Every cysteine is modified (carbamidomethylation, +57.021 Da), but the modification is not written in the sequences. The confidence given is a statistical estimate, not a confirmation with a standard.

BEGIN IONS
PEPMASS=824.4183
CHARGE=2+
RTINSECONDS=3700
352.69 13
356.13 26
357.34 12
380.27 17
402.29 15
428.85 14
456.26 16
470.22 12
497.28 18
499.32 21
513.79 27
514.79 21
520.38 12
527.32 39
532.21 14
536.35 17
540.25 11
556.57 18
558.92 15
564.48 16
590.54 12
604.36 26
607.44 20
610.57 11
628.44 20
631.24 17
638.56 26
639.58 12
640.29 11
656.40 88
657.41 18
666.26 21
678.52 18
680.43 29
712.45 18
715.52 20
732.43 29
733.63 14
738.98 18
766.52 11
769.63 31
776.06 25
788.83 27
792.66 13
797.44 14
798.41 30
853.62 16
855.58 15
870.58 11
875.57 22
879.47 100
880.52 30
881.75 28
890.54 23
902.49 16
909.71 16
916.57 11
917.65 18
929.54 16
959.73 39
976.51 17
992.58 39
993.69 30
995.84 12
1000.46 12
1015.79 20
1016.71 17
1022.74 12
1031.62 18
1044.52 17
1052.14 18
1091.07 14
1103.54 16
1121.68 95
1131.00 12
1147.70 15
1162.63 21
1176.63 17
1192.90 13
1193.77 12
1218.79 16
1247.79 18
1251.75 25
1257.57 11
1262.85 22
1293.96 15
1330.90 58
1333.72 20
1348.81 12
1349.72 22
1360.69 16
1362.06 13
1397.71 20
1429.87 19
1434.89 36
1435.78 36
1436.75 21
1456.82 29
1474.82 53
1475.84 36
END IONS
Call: GRSPEEIFQMALNR (prob. 99%)
Elemental formula: C70H114N22O22S | Calculated monoisotopic mass: 1646.8199 Da | Cleavages seen: 7 of 13 | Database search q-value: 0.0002 | Protein: Amine oxidase (IL4I1, A0A8D0TQD1) | Residues the ladder does not order: G1-R2, S3-E5, M10-A11, L12-R14
Fragment ions: 879.47 y7, 1121.68 y9, 656.40 b6, 527.32 b5, 992.58 y8, 1434.89 y12, 1435.78 y12+i, 769.63 b7, 993.69 y8+i, 880.52 y7+i, 732.43 y6, 604.36 y5, 499.32 a5, 628.44 a6, 657.41 b6+i, 380.27 b4-18, 1044.52 b9, 456.26 y4-17, 402.29 y3, 916.57 b8

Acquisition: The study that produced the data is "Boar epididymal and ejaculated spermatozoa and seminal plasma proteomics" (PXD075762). The material is from Sus scrofa domesticus. The sample: strain: Pietrain; material: epididymal spermatozoa; health: mature fertile; fraction: gel band 15; extract: SDS extraction, SDS-PAGE in-gel tryptic digest. Peptides were produced with trypsin as the protease. Instrument: LTQ Orbitrap Velos; fragmentation: CID. Fragments were measured at unit resolution, so match them within 0.5 m/z.